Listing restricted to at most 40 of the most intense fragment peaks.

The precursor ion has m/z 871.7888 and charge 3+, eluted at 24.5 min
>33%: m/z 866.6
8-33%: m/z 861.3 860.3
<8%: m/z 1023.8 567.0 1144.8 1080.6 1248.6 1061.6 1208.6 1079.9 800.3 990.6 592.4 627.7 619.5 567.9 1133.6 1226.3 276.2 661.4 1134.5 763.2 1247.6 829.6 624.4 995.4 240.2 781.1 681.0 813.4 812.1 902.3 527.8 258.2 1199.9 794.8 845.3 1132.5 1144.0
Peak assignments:
y2 +EK	276.2
y6	661.4
y9 +NSK	990.6
y10 +A	1061.6
y11 +A	1132.5
y11 2+	567.0
y12 +D	1247.6
y12 2+	624.4
y13 2+ +L	681.0
y15 2+ +EA	781.1
y20 2+	1079.9
y2-H2O	258.2
b16-H2O 2+	860.3
b16-NH3 2+	861.3
Likeliest peptide: QAQKINELQEALDAANSKNASLEK (confidence 99%)
Elemental formula: C109H185N33O41
Calculated monoisotopic mass: 2612.3406 Da
Bond coverage: 9 of 23
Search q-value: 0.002
Source protein: Myosin-4 (unc-54, P02566)
Observed mass: 2612.345 Da
Residues the ladder does not order: Q1-K4, I5-Q9, E10-A11, N16-K18, N19-L22, E23-K24

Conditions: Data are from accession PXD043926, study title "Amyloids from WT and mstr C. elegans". Source organism: Caenorhabditis elegans. Sample details: strain: N2; genotype: wild type; material: whole worms; time: young adult; extract: amyloid enrichment (water-recovered, NaCl-precipitated insoluble fraction). For digestion, trypsin was used. Acquisition details: instrument Orbitrap Fusion Lumos, fragmentation HCD. MS2 resolution: low (0.5 m/z tolerance).